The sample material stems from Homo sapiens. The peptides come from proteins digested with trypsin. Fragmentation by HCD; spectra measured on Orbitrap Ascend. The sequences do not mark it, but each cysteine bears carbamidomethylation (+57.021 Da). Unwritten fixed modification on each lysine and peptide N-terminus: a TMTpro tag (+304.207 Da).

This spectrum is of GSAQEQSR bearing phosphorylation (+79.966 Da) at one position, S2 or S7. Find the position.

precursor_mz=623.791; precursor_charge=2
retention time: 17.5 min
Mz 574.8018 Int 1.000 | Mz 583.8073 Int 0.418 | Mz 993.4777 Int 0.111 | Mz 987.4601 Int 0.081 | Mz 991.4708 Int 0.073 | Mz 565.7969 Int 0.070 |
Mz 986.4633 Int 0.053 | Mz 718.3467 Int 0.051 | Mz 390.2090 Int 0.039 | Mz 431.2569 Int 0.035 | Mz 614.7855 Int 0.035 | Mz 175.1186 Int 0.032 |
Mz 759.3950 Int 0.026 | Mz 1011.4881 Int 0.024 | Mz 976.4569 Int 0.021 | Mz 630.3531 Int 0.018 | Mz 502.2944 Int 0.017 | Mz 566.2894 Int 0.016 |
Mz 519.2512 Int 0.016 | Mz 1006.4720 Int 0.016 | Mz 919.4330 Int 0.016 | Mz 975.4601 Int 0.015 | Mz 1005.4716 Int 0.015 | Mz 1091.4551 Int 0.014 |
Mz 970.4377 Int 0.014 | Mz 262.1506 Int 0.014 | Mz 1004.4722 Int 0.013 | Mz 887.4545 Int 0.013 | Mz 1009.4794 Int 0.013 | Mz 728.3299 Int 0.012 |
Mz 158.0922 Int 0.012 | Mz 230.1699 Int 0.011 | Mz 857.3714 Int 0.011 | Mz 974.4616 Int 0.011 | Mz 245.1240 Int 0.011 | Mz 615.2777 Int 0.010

The observation of y3 at 390.2090, y4 at 519.2512 and y6 at 718.3467 is consistent with S2 and inconsistent with S7. Site: S2. Peptide: GS(ph)AQEQSR.

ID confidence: 0.99
Assignments: 574.8018 -> prec-H3PO4^2+, 718.3467 -> y6, 390.2090 -> y3, 431.2569 -> b2-H3PO4, 614.7855 -> prec-H2O^2+, 175.1186 -> y1, 759.3950 -> b5-H3PO4, 630.3531 -> b4-H3PO4, 502.2944 -> b3-H3PO4, 519.2512 -> y4, 262.1506 -> y2, 887.4545 -> b6-H3PO4, 728.3299 -> b4, 158.0922 -> y1-NH3, 857.3714 -> b5, 245.1240 -> y2-NH3, 615.2777 -> prec-NH3^2+